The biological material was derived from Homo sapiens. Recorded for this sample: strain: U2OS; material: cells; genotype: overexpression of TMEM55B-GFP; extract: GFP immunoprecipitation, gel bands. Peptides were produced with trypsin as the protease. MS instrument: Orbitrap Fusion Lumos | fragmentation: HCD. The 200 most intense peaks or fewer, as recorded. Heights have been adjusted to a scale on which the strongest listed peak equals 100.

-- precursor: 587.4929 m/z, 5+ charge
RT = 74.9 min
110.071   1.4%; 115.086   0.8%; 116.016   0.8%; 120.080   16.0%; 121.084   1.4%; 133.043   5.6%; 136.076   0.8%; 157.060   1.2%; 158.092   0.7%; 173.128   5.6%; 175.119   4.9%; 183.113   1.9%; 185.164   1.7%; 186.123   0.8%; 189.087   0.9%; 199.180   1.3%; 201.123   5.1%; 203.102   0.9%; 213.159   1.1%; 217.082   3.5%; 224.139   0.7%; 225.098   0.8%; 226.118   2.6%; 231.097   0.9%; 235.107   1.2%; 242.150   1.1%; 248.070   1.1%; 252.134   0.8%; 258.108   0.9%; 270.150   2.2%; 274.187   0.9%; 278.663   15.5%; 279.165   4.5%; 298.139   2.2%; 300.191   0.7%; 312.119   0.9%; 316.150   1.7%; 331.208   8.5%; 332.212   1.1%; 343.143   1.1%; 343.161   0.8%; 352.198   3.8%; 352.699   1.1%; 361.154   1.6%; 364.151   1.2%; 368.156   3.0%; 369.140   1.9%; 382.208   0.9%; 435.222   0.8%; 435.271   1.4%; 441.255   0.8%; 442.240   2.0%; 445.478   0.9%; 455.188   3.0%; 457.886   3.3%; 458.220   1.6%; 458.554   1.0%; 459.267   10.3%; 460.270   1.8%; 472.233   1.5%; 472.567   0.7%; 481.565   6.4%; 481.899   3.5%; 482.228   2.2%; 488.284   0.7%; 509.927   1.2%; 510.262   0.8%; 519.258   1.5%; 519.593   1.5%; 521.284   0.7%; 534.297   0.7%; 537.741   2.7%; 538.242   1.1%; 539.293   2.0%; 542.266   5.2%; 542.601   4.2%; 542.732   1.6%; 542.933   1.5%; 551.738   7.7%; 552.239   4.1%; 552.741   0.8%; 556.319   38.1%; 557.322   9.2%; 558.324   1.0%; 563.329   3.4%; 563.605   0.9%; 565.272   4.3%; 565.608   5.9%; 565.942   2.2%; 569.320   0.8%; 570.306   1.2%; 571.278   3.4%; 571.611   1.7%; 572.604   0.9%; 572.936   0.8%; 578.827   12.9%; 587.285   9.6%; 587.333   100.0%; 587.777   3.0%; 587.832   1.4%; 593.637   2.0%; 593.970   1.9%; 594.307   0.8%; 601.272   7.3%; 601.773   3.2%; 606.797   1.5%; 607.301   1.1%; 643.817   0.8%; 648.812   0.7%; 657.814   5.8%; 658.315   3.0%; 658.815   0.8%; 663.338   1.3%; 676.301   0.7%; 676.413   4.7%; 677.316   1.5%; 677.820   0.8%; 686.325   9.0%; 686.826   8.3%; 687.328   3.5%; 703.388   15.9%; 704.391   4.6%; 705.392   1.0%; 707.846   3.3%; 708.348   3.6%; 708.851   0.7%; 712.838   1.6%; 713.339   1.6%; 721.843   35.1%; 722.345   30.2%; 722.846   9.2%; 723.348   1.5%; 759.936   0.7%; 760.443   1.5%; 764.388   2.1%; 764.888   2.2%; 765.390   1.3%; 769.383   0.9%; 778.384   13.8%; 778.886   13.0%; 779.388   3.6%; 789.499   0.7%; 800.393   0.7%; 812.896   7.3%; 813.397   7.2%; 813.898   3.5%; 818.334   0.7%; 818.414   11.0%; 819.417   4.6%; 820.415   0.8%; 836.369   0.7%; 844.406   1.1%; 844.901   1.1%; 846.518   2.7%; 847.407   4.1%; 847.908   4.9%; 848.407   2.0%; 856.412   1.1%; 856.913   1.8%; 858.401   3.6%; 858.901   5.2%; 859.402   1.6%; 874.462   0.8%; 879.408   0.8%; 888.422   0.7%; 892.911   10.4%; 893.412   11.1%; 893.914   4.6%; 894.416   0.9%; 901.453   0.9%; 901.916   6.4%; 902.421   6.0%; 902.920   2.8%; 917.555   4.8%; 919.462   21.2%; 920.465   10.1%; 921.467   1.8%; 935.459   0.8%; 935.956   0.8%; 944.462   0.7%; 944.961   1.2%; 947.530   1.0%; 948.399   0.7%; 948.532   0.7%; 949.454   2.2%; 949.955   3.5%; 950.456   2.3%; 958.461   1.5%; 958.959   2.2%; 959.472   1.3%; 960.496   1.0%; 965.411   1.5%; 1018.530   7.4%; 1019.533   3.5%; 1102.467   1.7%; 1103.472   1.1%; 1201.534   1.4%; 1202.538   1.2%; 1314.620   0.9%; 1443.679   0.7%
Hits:
#1 TEHSPFHEHVLGALC(cam)SLVTDFPQGVR [very strong]
Explained intensity: 65%
Bonds covered: 22 of 25
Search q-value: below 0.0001
Source protein: Hsp70-binding protein 1 (HSPBP1, Q9NZL4)
Taxon: Homo sapiens
Measured neutral mass: 2932.428 Da
Stretches of unproven order: T1-E2, P5-H7
Peak assignments: Imm-H = 110.071, Imm-F = 120.080, Imm-F 13C = 121.084, Imm-C(cam) = 133.043, y(1)-NH3 = 158.092, internal SL-CO = 173.128, y(1) = 175.119, internal SL-H2O = 183.113, internal VL-CO = 185.164, internal TD-CO = 189.087, internal SL = 201.123, a(2) = 203.102, internal VL = 213.159, internal TD = 217.082, internal HS = 225.098, internal PQ = 226.118, b(2) = 231.097, internal LGA = 242.150, internal C(cam)S = 248.070, y(5)-NH3 2+ = 270.150, y(2) = 274.187, y(5) 2+ = 278.663, y(5) 2+ 13C = 279.165, internal VTD-H2O = 298.139, internal SLV = 300.191, internal VTD = 316.150, y(3) = 331.208, y(3) 13C = 332.212, internal LC(cam)S-H2O = 343.143, y(6) 2+ = 352.198, y(6) 2+ 13C = 352.699, internal LC(cam)S = 361.154, internal TDF = 364.151, b(3) = 368.156, internal PQGV = 382.208, y(4)-H2O = 441.255, y(4)-NH3 = 442.240, b(4) = 455.188, b(12) 3+ = 457.886, b(12) 3+ 13C = 458.220, b(12) 3+ 13C2 = 458.554, y(4) = 459.267, y(4) 13C = 460.270, b(13) 3+ = 481.565, b(13) 3+ 13C = 481.899, b(14) 3+ = 519.258, b(14) 3+ 13C = 519.593, y(5)-NH3 = 539.293, b(9)-H2O 2+ = 542.732, b(9) 2+ = 551.738, b(9) 2+ 13C = 552.239, b(9) 2+ 13C2 = 552.741, y(5) = 556.319, y(5) 13C = 557.322, y(5) 13C2 = 558.324, b(15) 3+ = 572.604, b(15) 3+ 13C = 572.936, b(10) 2+ = 601.272, b(10) 2+ 13C = 601.773, b(11)-H2O 2+ = 648.812, b(11) 2+ = 657.814, b(11) 2+ 13C = 658.315, b(11) 2+ 13C2 = 658.815, b(12)-H2O 2+ = 677.316, b(12)-H2O 2+ 13C = 677.820, b(12) 2+ = 686.325, b(12) 2+ 13C = 686.826, b(12) 2+ 13C2 = 687.328, y(6) = 703.388, y(6) 13C = 704.391, y(6) 13C2 = 705.392, b(13)-H2O 2+ = 712.838, b(13)-H2O 2+ 13C = 713.339, b(13) 2+ = 721.843, b(13) 2+ 13C = 722.345, b(13) 2+ 13C2 = 722.846, b(13) 2+ 13C3 = 723.348, b(14)-H2O 2+ = 769.383, b(14) 2+ = 778.384, b(14) 2+ 13C = 778.886, b(14) 2+ 13C2 = 779.388, y(7) = 818.414, y(7) 13C = 819.417, y(7) 13C2 = 820.415, b(7) = 836.369, b(15) 2+ = 858.401, b(15) 2+ 13C = 858.901, b(15) 2+ 13C2 = 859.402, b(16)-H2O 2+ = 892.911, b(16)-H2O 2+ 13C = 893.412, b(16)-H2O 2+ 13C2 = 893.914, b(16)-H2O 2+ 13C3 = 894.416, y(8)-H2O = 901.453, b(16) 2+ = 901.916, b(16) 2+ 13C = 902.421, b(16) 2+ 13C2 = 902.920, y(8) = 919.462, y(8) 13C = 920.465, y(8) 13C2 = 921.467, b(17)-H2O 2+ = 949.454, b(17)-H2O 2+ 13C = 949.955, b(17)-H2O 2+ 13C2 = 950.456, b(17) 2+ = 958.461, b(17) 2+ 13C = 958.959, b(8) = 965.411, y(9) = 1018.530, y(9) 13C = 1019.533, b(9) = 1102.467, b(9) 13C = 1103.472, b(10) = 1201.534, b(10) 13C = 1202.538, b(11) = 1314.620